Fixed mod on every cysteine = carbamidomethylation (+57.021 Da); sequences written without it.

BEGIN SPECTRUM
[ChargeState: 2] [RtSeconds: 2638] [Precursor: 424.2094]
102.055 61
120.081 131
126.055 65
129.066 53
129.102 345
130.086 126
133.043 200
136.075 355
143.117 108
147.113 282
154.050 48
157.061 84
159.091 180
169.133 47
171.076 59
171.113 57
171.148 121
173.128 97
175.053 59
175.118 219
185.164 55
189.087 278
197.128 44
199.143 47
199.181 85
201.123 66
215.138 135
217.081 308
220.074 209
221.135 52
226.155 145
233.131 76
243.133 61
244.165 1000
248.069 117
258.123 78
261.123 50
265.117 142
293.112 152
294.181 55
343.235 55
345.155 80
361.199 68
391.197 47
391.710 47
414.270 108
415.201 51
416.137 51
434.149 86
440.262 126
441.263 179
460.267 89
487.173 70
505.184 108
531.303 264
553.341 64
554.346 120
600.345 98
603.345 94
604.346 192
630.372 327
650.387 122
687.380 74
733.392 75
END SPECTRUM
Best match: CSWAVPK
Confidence in the match: near certain, 99%
Close rivals: none in contention
Mods: only the fixed ones
Precursor error: -1.8 ppm
Share of listed intensity explained: 40%
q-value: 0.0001
Order not shown by the fragments: none
Explained peaks:
* 129.10 = y1-H2O
* 130.09 = y1-NH3
* 133.04 = a1
* 147.11 = y1
* 159.09 = imm W
* 220.07 = a2
* 226.16 = y2-H2O
* 244.17 = y2
* 248.07 = b2
* 343.24 = y3
* 345.16 = internal SWA
* 414.27 = y4
* 415.20 = precursor-H2O++
* 416.14 = b3-H2O
* 434.15 = b3
* 487.17 = b4-H2O
* 505.18 = b4
* 600.35 = y5
* 687.38 = y6

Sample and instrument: Sample: Marchantia polymorpha. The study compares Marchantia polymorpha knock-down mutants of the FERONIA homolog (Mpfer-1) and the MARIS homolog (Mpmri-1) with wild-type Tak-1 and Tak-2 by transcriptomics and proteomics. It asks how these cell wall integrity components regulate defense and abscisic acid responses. The sample: run type: fraction series; material: thallus with rhizoids; pooled conditions: Tak-1, Tak-2, Mpfer-1, Mpmri-1; extract: strong cation exchange fractionation; fraction: SCX fraction 6. Proteins were digested with trypsin. The instrument was Q Exactive Plus, and the fragmentation method was HCD.